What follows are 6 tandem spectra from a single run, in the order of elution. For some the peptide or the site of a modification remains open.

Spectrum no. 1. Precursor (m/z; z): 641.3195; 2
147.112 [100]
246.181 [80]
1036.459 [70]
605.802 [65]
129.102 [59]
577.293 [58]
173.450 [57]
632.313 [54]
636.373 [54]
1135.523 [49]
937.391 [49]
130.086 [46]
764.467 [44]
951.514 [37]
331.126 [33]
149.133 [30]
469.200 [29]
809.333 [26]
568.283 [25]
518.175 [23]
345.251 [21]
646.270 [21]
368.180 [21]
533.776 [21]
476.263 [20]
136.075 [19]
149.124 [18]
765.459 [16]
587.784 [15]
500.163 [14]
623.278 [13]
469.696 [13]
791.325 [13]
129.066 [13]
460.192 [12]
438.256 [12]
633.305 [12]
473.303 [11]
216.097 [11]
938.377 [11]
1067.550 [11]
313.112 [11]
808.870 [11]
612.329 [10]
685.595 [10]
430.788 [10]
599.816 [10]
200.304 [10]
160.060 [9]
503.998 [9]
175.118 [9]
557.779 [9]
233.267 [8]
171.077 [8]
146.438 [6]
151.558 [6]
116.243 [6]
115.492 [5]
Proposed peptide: none found

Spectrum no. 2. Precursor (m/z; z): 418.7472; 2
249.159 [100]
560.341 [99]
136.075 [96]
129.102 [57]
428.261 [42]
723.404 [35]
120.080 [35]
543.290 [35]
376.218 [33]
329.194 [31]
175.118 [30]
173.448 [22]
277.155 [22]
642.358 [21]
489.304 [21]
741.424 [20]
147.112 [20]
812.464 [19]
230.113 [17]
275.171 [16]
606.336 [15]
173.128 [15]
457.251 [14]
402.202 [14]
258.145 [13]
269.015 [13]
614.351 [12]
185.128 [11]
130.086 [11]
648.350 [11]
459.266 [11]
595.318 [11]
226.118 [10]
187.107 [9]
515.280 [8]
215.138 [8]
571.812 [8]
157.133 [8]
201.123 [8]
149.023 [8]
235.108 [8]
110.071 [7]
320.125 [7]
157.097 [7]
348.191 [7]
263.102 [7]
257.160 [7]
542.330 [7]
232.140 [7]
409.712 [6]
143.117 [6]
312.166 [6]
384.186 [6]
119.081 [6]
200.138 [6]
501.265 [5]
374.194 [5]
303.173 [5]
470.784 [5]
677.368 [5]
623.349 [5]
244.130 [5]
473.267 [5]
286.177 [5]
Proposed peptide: LYALTQK
Confidence: 0.95
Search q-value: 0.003
Annotation:
249.159 [100] (a2)
560.341 [99] (y5)
136.075 [96] (imm(Y))
129.102 [57] (y1-H2O)
428.261 [42] (?)
723.404 [35] (y6)
120.080 [35] (?)
543.290 [35] (?)
376.218 [33] (y3)
329.194 [31] (?)
175.118 [30] (?)
173.448 [22] (?)
277.155 [22] (b2)
642.358 [21] (?)
489.304 [21] (y4)
741.424 [20] (?)
147.112 [20] (y1)
812.464 [19] (?)
230.113 [17] (TQ internal)
275.171 [16] (y2)
606.336 [15] (?)
173.128 [15] (?)
457.251 [14] (?)
402.202 [14] (?)
258.145 [13] (y2-NH3)
269.015 [13] (?)
614.351 [12] (?)
185.128 [11] (AL internal)
130.086 [11] (y1-NH3)
648.350 [11] (?)
459.266 [11] (?)
595.318 [11] (?)
226.118 [10] (?)
187.107 [9] (?)
515.280 [8] (?)
215.138 [8] (LT internal)
571.812 [8] (?)
157.133 [8] (AL-CO internal)
201.123 [8] (?)
149.023 [8] (?)
235.108 [8] (YA internal)
110.071 [7] (?)
320.125 [7] (?)
157.097 [7] (?)
348.191 [7] (b3)
263.102 [7] (?)
257.160 [7] (y2-H2O)
542.330 [7] (y5-H2O)
232.140 [7] (?)
409.712 [6] (?)
143.117 [6] (?)
312.166 [6] (?)
384.186 [6] (?)
119.081 [6] (?)
200.138 [6] (?)
501.265 [5] (?)
374.194 [5] (?)
303.173 [5] (?)
470.784 [5] (?)
677.368 [5] (?)
623.349 [5] (?)
244.130 [5] (?)
473.267 [5] (?)
286.177 [5] (ALT internal)
Likely interfering peptide: ISDKAVVDVGPR, charge 3, m/z 419.24; its peaks: y1 at 175.12, b2 at 201.12, y3 at 329.19, y4 at 428.26, b5 at 515.28, y5 at 543.29, b6 at 614.35, y6 at 642.36, y7 at 741.42, y8 at 812.46

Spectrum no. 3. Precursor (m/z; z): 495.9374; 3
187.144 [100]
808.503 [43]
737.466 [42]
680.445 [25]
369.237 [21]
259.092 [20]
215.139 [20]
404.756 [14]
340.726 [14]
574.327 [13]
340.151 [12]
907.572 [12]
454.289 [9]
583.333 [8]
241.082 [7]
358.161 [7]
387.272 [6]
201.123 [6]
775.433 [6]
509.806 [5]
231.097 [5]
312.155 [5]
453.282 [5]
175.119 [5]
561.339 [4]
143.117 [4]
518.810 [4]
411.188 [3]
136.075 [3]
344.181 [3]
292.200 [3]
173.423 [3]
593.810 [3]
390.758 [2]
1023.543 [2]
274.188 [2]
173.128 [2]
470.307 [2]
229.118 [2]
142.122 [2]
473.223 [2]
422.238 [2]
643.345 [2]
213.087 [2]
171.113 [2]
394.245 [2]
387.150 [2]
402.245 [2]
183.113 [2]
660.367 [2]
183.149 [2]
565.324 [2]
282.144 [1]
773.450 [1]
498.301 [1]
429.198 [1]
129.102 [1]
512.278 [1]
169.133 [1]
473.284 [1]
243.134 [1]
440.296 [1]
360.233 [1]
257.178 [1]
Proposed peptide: VTVYSYLDEIRK
Confidence: 0.70
Annotation:
187.144 [100] (?)
808.503 [43] (?)
737.466 [42] (?)
680.445 [25] (?)
369.237 [21] (?)
259.092 [20] (?)
215.139 [20] (?)
404.756 [14] (?)
340.726 [14] (?)
574.327 [13] (?)
340.151 [12] (?)
907.572 [12] (?)
454.289 [9] (?)
583.333 [8] (?)
241.082 [7] (?)
358.161 [7] (?)
387.272 [6] (?)
201.123 [6] (b2)
775.433 [6] (?)
509.806 [5] (?)
231.097 [5] (?)
312.155 [5] (?)
453.282 [5] (?)
175.119 [5] (?)
561.339 [4] (?)
143.117 [4] (?)
518.810 [4] (?)
411.188 [3] (?)
136.075 [3] (imm(Y))
344.181 [3] (?)
292.200 [3] (?)
173.423 [3] (?)
593.810 [3] (y9^2)
390.758 [2] (?)
1023.543 [2] (y8)
274.188 [2] (?)
173.128 [2] (a2)
470.307 [2] (?)
229.118 [2] (?)
142.122 [2] (?)
473.223 [2] (?)
422.238 [2] (?)
643.345 [2] (y10^2)
213.087 [2] (?)
171.113 [2] (?)
394.245 [2] (?)
387.150 [2] (?)
402.245 [2] (?)
183.113 [2] (b2-H2O)
660.367 [2] (y5)
183.149 [2] (?)
565.324 [2] (?)
282.144 [1] (?)
773.450 [1] (y6)
498.301 [1] (?)
429.198 [1] (?)
129.102 [1] (y1-H2O)
512.278 [1] (y8^2)
169.133 [1] (?)
473.284 [1] (?)
243.134 [1] (?)
440.296 [1] (?)
360.233 [1] (?)
257.178 [1] (?)

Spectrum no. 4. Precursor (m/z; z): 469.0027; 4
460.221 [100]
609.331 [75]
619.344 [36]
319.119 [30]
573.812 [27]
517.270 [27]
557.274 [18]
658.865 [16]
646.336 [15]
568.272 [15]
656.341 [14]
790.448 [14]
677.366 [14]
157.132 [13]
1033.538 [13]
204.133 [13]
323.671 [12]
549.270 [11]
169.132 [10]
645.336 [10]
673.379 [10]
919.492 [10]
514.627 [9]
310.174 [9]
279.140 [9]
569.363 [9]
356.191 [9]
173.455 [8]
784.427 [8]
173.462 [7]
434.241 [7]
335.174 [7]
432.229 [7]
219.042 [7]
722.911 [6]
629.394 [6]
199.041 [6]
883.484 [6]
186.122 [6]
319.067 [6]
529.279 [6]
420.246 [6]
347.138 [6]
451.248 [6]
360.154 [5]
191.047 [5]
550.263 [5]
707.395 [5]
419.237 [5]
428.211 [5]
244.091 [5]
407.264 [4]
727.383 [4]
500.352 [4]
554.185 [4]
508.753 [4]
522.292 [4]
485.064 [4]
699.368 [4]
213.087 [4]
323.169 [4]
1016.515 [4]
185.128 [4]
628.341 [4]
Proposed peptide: KGC[+58.0055]LPVALNELKDVMGK
Confidence: 0.90
Annotation:
460.221 [100] (b4)
609.331 [75] (y11^2)
619.344 [36] (?)
319.119 [30] (?)
573.812 [27] (y10^2)
517.270 [27] (y9^2)
557.274 [18] (b5)
658.865 [16] (y12^2)
646.336 [15] (?)
568.272 [15] (?)
656.341 [14] (b6)
790.448 [14] (y7)
677.366 [14] (y6)
157.132 [13] (AL-CO internal)
1033.538 [13] (y9)
204.133 [13] (y2)
323.671 [12] (?)
549.270 [11] (y5)
169.132 [10] (?)
645.336 [10] (?)
673.379 [10] (?)
919.492 [10] (y8)
514.627 [9] (?)
310.174 [9] (?)
279.140 [9] (b5^2)
569.363 [9] (?)
356.191 [9] (?)
173.455 [8] (?)
784.427 [8] (?)
173.462 [7] (?)
434.241 [7] (y4)
335.174 [7] (y3)
432.229 [7] (a4)
219.042 [7] (GC[+58.0055] internal)
722.911 [6] (?)
629.394 [6] (?)
199.041 [6] (?)
883.484 [6] (?)
186.122 [6] (b2)
319.067 [6] (?)
529.279 [6] (a5)
420.246 [6] (?)
347.138 [6] (b3)
451.248 [6] (y8-H2O^2)
360.154 [5] (?)
191.047 [5] (GC[+58.0055]-CO internal)
550.263 [5] (?)
707.395 [5] (y13^2)
419.237 [5] (?)
428.211 [5] (ALNE internal)
244.091 [5] (NE internal)
407.264 [4] (?)
727.383 [4] (b7)
500.352 [4] (?)
554.185 [4] (?)
508.753 [4] (y9-NH3^2)
522.292 [4] (?)
485.064 [4] (?)
699.368 [4] (?)
213.087 [4] (?)
323.169 [4] (?)
1016.515 [4] (y9-NH3)
185.128 [4] (AL internal)
628.341 [4] (?)

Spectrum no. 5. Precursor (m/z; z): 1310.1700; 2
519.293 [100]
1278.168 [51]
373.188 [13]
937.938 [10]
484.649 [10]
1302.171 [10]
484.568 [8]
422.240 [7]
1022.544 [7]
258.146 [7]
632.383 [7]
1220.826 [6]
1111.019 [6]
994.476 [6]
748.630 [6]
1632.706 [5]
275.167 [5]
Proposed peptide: M(ox)ILSDTVEQREEALNELIPFQK
Confidence: 0.90
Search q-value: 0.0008
Annotation:
519.293 [100] (y4)
1278.168 [51] (precursor-CH4SO^2)
373.188 [13] (PFQ internal)
937.938 [10] (b16^2)
484.649 [10] (?)
1302.171 [10] (?)
484.568 [8] (?)
422.240 [7] (y3)
1022.544 [7] (y17^2)
258.146 [7] (y2-NH3)
632.383 [7] (y5)
1220.826 [6] (?)
1111.019 [6] (?)
994.476 [6] (b17^2)
748.630 [6] (?)
1632.706 [5] (?)
275.167 [5] (y2)

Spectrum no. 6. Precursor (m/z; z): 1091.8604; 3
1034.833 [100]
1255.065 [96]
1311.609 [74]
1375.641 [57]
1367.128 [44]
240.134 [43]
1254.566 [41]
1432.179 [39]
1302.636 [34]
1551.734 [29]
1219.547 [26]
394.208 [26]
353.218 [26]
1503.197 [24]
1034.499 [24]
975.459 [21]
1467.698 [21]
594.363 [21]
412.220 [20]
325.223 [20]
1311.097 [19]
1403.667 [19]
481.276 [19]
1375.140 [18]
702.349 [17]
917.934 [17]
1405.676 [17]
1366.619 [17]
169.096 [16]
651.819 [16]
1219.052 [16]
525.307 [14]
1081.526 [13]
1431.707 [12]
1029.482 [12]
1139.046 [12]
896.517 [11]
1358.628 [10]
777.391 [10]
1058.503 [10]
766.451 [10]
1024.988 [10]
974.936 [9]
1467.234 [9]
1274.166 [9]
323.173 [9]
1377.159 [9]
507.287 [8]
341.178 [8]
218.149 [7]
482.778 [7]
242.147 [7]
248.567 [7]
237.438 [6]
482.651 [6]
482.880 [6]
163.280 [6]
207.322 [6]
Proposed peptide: TAPAAIQIAC[+58.0055]DLVDEGMITPEEAVC[+58.0055]RIEAK
Confidence: 0.90
Annotation:
1034.833 [100] (?)
1255.065 [96] (y22^2+i)
1311.609 [74] (?)
1375.641 [57] (y24^2+i)
1367.128 [44] (y24-NH3^2+i)
240.134 [43] (APA internal)
1254.566 [41] (y22^2)
1432.179 [39] (?)
1302.636 [34] (y11)
1551.734 [29] (b15-H2O)
1219.547 [26] (y21^2+i)
394.208 [26] (b5-H2O)
353.218 [26] (PAAI internal)
1503.197 [24] (?)
1034.499 [24] (y28^3)
975.459 [21] (?)
1467.698 [21] (?)
594.363 [21] (PAAIQI internal)
412.220 [20] (b5)
325.223 [20] (?)
1311.097 [19] (y23^2)
1403.667 [19] (y12)
481.276 [19] (PAAIQ internal)
1375.140 [18] (y24^2)
702.349 [17] (y12^2)
917.934 [17] (?)
1405.676 [17] (?)
1366.619 [17] (y24-NH3^2)
169.096 [16] (?)
651.819 [16] (y11^2)
1219.052 [16] (y21^2)
525.307 [14] (b6)
1081.526 [13] (?)
1431.707 [12] (y25^2)
1029.482 [12] (?)
1139.046 [12] (?)
896.517 [11] (?)
1358.628 [10] (?)
777.391 [10] (y6)
1058.503 [10] (?)
766.451 [10] (b8)
1024.988 [10] (?)
974.936 [9] (y17^2)
1467.234 [9] (?)
1274.166 [9] (?)
323.173 [9] (b4-H2O)
1377.159 [9] (?)
507.287 [8] (b6-H2O)
341.178 [8] (b4)
218.149 [7] (y2)
482.778 [7] (?)
242.147 [7] (a3)
248.567 [7] (?)
237.438 [6] (?)
482.651 [6] (?)
482.880 [6] (?)
163.280 [6] (?)
207.322 [6] (?)

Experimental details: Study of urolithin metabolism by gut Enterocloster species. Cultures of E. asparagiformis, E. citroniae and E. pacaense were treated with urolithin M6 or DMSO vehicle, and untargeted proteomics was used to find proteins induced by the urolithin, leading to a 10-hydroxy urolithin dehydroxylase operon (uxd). Recorded for this sample: material: cell lysate; treatment: vehicle (DMSO); time: 4 h. Proteins were cut into peptides with trypsin. Instrument of acquisition: Orbitrap Fusion.